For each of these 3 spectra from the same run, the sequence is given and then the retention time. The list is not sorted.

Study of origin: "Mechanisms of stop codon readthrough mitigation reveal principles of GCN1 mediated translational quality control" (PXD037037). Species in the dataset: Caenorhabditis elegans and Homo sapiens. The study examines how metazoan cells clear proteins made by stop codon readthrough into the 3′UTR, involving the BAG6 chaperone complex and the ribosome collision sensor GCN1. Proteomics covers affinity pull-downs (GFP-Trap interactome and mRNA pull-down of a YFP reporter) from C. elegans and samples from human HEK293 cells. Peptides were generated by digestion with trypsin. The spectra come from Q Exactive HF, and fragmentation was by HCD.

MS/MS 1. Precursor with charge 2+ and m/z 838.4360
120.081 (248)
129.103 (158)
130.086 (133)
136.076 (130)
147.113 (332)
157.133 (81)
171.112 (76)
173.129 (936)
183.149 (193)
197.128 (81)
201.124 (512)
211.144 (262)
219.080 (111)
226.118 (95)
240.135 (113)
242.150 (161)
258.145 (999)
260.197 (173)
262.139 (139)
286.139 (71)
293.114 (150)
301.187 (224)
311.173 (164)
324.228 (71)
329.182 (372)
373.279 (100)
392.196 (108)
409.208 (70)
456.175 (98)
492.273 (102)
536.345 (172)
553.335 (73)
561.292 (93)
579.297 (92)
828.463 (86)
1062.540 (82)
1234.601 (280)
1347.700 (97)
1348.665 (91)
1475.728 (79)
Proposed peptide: SLGALGDSFYEYLIK
Posterior probability: 0.99
Other possibilities: none close
Assignments:
- imm(F), 120.08
- y1-H2O, 129.10
- y1-NH3, 130.09
- imm(Y), 136.08
- y1, 147.11
- int(LG), 171.11
- a2, 173.13
- b2, 201.12
- b3-H2O, 240.14
- int(LGA), 242.15
- b3, 258.15
- y2, 260.20
- int(LGD), 286.14
- int(YE), 293.11
- a4, 301.19
- b4-H2O, 311.17
- b4, 329.18
- y3, 373.28
- int(YEY), 456.18
- y4, 536.35
- y8, 1062.54
- y10, 1234.60
- y11, 1347.70
- y13, 1475.73
Elution time: 142.9 minutes

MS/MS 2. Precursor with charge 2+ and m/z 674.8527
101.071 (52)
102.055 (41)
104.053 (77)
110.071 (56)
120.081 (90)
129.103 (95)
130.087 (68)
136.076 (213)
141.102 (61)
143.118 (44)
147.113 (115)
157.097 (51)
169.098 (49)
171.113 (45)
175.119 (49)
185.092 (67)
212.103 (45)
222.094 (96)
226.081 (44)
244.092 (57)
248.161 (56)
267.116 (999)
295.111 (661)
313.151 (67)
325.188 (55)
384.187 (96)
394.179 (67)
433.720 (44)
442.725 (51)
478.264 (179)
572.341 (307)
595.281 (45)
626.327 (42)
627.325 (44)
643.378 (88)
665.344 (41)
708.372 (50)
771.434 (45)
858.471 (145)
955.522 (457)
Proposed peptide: MYVPSQAPNITK
Posterior probability: 0.99
Other possibilities: none close
Assignments:
- imm(Q), 101.07
- imm(M), 104.05
- y1-H2O, 129.10
- y1-NH3, 130.09
- imm(Y), 136.08
- int(AP-CO), 141.10
- y1, 147.11
- int(PS-CO), 157.10
- int(AP), 169.10
- int(PS), 185.09
- int(PN), 212.10
- y2, 248.16
- a2, 267.12
- b2, 295.11
- int(PSQ), 313.15
- int(PNI), 325.19
- int(PSQA), 384.19
- b3, 394.18
- y9++, 478.26
- y5, 572.34
- int(PSQAPN), 595.28
- y6, 643.38
- y7, 771.43
- y8, 858.47
- y9, 955.52
Elution time: 81.2 minutes

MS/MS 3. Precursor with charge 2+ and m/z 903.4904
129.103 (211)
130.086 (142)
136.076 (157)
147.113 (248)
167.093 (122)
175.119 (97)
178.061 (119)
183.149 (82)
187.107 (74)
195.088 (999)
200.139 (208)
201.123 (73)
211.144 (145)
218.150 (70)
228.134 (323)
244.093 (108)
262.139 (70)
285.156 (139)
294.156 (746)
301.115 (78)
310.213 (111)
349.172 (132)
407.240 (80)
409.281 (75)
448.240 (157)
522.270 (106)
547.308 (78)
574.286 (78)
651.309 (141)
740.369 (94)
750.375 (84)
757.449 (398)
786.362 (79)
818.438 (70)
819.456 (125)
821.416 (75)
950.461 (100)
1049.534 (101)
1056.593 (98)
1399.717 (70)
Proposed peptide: GHVIDQ[+0.9840]VAEVPLVVSDK
Posterior probability: 0.99
Other possibilities: none close
Assignments:
- y1-H2O, 129.10
- y1-NH3, 130.09
- y1, 147.11
- a2, 167.09
- int(PL-CO), 183.15
- int(VS), 187.11
- b2, 195.09
- int(PL), 211.14
- y2, 262.14
- b3, 294.16
- int(VPL), 310.21
- y3, 349.17
- b4, 407.24
- int(VPLV), 409.28
- y4, 448.24
- b5, 522.27
- y5, 547.31
- b6, 651.31
- b7, 750.38
- y7, 757.45
- b8, 821.42
- b9, 950.46
- b10, 1049.53
- y10, 1056.59
Elution time: 123.7 minutes